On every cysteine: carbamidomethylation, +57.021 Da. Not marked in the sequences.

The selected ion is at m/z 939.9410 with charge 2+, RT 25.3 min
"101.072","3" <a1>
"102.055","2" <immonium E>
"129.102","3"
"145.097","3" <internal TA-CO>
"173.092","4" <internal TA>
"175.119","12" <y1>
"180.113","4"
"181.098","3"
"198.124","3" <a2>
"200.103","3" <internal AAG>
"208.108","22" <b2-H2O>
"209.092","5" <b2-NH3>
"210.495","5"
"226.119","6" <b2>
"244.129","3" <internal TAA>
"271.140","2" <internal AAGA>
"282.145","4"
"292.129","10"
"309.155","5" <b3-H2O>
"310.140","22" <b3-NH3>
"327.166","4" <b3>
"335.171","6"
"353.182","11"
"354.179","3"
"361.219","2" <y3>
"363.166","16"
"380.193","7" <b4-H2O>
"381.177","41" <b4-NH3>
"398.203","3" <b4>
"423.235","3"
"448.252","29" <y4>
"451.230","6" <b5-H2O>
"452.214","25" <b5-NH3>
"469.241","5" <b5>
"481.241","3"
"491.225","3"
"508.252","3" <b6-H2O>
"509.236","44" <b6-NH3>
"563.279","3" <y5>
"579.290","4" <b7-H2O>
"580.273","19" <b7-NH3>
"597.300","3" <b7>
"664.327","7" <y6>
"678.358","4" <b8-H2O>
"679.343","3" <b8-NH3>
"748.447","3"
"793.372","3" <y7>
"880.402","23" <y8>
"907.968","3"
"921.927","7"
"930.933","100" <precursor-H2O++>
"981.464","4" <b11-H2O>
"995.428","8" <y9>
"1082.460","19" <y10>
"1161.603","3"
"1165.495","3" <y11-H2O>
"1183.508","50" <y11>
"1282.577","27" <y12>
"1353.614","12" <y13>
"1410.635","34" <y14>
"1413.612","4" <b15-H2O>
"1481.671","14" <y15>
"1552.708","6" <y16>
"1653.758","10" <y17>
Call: QPTAAGAVTSDSETDSSVR
Confidence: 99%
Mods: none; Formula: C74H123N23O34; From protein: Aldolase_II domain-containing protein (A0A1I8HLU3); Protein positions: 647-665; Species: Macrostomum lignano; Neutral mass: 1877.867 Da

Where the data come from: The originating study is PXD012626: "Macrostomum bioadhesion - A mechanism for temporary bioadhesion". The sample was obtained from Macrostomum lignano. Sample conditions: strain: DV1. Proteins were cut into peptides with trypsin. Instrument: Q Exactive, HCD.